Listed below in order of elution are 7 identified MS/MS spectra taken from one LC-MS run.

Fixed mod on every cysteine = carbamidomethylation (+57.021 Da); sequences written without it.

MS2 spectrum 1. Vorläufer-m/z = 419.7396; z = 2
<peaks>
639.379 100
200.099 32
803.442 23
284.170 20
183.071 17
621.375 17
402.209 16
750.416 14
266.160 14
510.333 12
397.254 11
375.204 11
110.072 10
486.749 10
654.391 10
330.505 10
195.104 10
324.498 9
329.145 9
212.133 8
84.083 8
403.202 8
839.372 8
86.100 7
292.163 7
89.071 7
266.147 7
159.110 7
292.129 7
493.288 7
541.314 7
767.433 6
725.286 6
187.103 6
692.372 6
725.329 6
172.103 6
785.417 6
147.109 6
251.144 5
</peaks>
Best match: AQEIIHK, probability 99%
Fragment assignments:
  110.072 imm(H)
  147.109 y1
  200.099 b2
  266.160 y2-H2O
  284.170 y2
  329.145 b3
  397.254 y3
  510.333 y4
  621.375 y5-H2O
  639.379 y5
  692.372 b6
  750.416 y6-NH3
  767.433 y6

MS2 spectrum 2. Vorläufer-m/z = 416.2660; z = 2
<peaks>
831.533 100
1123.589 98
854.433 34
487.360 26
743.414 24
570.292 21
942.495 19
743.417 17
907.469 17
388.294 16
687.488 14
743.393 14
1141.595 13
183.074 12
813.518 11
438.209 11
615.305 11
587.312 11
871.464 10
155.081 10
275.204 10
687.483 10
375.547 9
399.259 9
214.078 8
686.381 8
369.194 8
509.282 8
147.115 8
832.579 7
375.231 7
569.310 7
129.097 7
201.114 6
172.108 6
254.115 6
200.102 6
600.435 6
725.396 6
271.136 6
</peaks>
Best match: GSSLVLKK, probability 90%
Fragment assignments:
  147.115 y1
  275.204 y2
  388.294 y3
  487.360 y4
  600.435 y5
  687.483 y6
  831.533 p

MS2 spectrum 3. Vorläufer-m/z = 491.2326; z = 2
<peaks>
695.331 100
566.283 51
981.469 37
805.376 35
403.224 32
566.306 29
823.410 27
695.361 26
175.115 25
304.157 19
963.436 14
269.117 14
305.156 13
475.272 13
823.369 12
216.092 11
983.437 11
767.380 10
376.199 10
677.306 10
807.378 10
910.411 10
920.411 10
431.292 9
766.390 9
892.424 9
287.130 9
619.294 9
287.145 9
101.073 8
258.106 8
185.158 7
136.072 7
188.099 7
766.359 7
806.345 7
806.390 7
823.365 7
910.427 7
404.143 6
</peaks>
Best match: ASQEYVER, probability 99%
Fragment assignments:
  136.072 imm(Y)
  175.115 y1
  258.106 internal-QE
  269.117 b3-H2O
  287.130 b3
  304.157 y2
  403.224 y3
  566.283 y4
  677.306 y5-H2O
  695.331 y5
  805.376 y6-H2O
  806.345 y6-NH3
  823.369 y6
  892.424 y7-H2O
  910.427 y7

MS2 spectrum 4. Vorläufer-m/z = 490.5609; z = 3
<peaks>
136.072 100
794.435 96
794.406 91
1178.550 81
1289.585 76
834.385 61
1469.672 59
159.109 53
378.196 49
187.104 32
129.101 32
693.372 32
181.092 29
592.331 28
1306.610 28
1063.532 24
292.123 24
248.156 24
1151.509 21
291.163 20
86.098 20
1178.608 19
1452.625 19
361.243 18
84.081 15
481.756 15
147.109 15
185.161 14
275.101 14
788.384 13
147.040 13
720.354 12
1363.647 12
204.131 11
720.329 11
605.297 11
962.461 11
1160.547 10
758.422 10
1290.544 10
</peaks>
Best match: YQDTKNDEDLTK, probability 99%
Fragment assignments:
  84.081 imm(K-NH3)
  86.098 imm(L/I)
  129.101 y1-H2O
  248.156 y2
  275.101 b2-NH3
  292.123 b2
  361.243 y3
  720.329 y6
  834.385 y7
  962.461 y8
  1063.532 y9
  1160.547 y10-H2O
  1178.550 y10
  1289.585 y11-NH3
  1306.610 y11
  1469.672 p

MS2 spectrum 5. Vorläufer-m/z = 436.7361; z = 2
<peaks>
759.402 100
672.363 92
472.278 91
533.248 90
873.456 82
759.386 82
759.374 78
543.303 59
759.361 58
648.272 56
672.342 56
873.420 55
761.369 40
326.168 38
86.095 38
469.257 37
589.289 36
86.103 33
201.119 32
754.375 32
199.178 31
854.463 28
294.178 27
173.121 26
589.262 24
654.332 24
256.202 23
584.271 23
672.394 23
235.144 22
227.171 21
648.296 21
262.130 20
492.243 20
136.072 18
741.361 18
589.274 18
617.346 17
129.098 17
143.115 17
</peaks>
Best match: LSEAPIDK, probability 90%
Fragment assignments:
  86.095 imm(L/I)
  201.119 b2
  326.168 internal-PID
  472.278 y4
  672.363 y6
  759.386 y7

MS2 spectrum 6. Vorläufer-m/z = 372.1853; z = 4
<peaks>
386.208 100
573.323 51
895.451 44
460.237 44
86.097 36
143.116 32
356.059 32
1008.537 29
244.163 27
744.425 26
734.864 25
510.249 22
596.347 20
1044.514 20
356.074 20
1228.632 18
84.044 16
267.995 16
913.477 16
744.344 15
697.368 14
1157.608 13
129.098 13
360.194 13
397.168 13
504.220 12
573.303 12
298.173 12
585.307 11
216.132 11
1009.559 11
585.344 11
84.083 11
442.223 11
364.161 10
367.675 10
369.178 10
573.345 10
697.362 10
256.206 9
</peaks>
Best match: QEALMHADEVSKK, probability 85%; anything else, probability 15%
Fragment assignments:
  84.044 imm(E-H2O)
  86.097 imm(L/I)
  442.223 b4
  504.220 b9-H2O(2+)
  573.323 y5-NH3
  895.451 y8-H2O
  913.477 y8
  1044.514 y9
  1157.608 y10
  1228.632 y11

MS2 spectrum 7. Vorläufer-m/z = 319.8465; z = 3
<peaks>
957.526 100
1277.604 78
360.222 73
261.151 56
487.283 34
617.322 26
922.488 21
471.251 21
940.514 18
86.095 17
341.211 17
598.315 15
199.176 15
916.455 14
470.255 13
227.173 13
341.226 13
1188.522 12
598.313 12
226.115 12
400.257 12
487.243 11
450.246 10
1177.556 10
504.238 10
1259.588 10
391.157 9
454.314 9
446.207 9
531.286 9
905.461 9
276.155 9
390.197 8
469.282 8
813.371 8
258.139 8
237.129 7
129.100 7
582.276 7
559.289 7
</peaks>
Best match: LLNEQVNK, probability 99%
Fragment assignments:
  86.095 imm(L/I)
  129.100 y1-H2O
  199.176 a2
  227.173 b2
  261.151 y2
  341.211 b3
  360.222 y3
  470.255 b4
  471.251 y4-NH3
  598.315 b5
  617.322 y5
  957.526 p

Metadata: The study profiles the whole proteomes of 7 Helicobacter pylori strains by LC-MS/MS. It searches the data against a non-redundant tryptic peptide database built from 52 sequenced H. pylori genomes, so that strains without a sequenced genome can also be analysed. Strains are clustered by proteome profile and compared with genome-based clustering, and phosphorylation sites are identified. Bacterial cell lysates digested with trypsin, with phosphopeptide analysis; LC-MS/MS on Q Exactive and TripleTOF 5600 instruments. Experimental condition: organism: Helicobacter pylori. Protease used: trypsin.